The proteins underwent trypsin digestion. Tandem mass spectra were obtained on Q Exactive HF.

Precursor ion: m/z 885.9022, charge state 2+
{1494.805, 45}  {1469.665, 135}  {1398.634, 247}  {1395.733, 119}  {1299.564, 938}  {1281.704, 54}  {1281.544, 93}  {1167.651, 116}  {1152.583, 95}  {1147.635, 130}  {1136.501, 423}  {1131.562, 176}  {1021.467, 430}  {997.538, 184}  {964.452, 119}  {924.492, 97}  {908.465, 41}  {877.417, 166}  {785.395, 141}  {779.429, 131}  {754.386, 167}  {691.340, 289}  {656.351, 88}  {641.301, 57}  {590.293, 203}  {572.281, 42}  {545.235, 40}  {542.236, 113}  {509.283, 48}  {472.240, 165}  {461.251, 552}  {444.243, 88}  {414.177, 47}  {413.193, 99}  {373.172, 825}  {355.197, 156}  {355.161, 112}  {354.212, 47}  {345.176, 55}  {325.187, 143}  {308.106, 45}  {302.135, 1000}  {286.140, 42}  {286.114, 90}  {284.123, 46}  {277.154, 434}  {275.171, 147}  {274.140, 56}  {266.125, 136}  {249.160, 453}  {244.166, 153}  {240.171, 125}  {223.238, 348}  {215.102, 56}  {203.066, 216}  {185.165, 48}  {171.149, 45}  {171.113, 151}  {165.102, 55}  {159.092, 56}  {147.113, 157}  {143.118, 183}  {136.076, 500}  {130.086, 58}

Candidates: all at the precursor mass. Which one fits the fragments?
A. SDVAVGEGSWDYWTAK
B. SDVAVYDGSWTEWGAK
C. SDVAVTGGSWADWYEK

Answer: B (SDVAVYDGSWTEWGAK).

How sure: high, 99%
Interpreted peaks:
m/z 302.14: b_3
m/z 1299.56: y_11
m/z 373.17: b_4
m/z 461.25: y_4
m/z 136.08: imm(Y)
m/z 1021.47: y_9
m/z 1136.50: y_10
m/z 691.34: y_6
m/z 1398.63: y_12
m/z 203.07: b_2
m/z 590.29: y_5
m/z 143.12: VA-CO internal
m/z 877.42: y_7
m/z 472.24: b_5
m/z 147.11: y_1
m/z 171.11: VA internal
m/z 275.17: y_3
m/z 1469.67: y_13
m/z 964.45: y_8
m/z 355.16: b_4-H2O
m/z 1281.54: y_11-H2O
m/z 444.24: a_5
m/z 130.09: y_1-NH3
m/z 274.14: a_3
m/z 159.09: imm(W)
m/z 215.10: DV internal
m/z 345.18: a_4
m/z 284.12: b_3-H2O
m/z 286.14: DVA internal
m/z 572.28: y_5-H2O
Likely also present: YLVNNGLLVEFHQPK/2 at m/z 885.98, with y_2 244.17, b_2 277.15, y_4 509.28, y_5 656.35, y_6 785.40, y_10 1167.65, y_12 1395.73, y_13 1494.81